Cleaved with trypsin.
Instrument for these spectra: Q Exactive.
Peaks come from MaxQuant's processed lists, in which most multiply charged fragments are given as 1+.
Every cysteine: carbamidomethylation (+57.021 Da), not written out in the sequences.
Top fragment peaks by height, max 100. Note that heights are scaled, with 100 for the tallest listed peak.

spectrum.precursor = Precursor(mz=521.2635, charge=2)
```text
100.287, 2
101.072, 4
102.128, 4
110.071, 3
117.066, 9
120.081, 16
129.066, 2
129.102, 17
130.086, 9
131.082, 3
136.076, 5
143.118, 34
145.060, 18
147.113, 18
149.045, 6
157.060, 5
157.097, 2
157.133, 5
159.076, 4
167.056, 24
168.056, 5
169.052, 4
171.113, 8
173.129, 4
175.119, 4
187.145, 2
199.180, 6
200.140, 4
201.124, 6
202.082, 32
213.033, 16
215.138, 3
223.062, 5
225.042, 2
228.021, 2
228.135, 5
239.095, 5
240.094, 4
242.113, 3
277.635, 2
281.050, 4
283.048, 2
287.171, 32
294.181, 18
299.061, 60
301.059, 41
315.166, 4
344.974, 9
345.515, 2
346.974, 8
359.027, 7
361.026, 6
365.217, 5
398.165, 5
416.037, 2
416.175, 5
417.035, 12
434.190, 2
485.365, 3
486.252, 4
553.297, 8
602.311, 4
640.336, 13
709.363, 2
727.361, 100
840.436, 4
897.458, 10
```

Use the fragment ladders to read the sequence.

At charge 2+, a precursor m/z of 521.2635 gives a neutral mass of 1040.512 Da.

y fragments, read from the C-terminus, starting with one water and one proton (19.018):
y1 147.113: +128.095 = K
y2 294.181: +147.068 = F
y3 365.217: +71.036 = A
y5 553.297: +188.080 = a gap that fits G + M, or S + T (order open)
y6 640.336: +87.039 = S
y7 727.361: +87.025 = S
y9 897.458: +170.097 = a gap that fits A + V, or G + L/I (order open)
Gap between the last y ion and the whole peptide (MH+): 144.06 = a gap that fits G + S (order open)

Beginning at a proton (1.007), read the b ions from the N-terminus:
b2 145.060: +144.053 = a gap that fits G + S (order open)
b3 202.082: +57.022 = G
b4 315.166: +113.084 = L/I

That gives [144.053]GLSS[188.080]AFK; these steps do not settle the rest. L = Leu or Ile.

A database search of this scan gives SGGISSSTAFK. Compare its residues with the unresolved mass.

The gap of 144.053 is SG, calculated 144.053.
The gap of 188.080 is ST, calculated 188.080.
Total: 1040.514 Da calculated, 1040.512 Da from the precursor.

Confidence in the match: 99%
Fragment ions: 117.07 (a2) | 120.08 (immonium F) | 129.10 (y1-H2O) | 130.09 (y1-NH3) | 145.06 (b2) | 147.11 (y1) | 202.08 (b3) | 228.14 (internal GGI) | 287.17 (a4) | 294.18 (y2) | 315.17 (b4) | 365.22 (y3) | 553.30 (y5) | 640.34 (y6) | 727.36 (y7) | 897.46 (y9)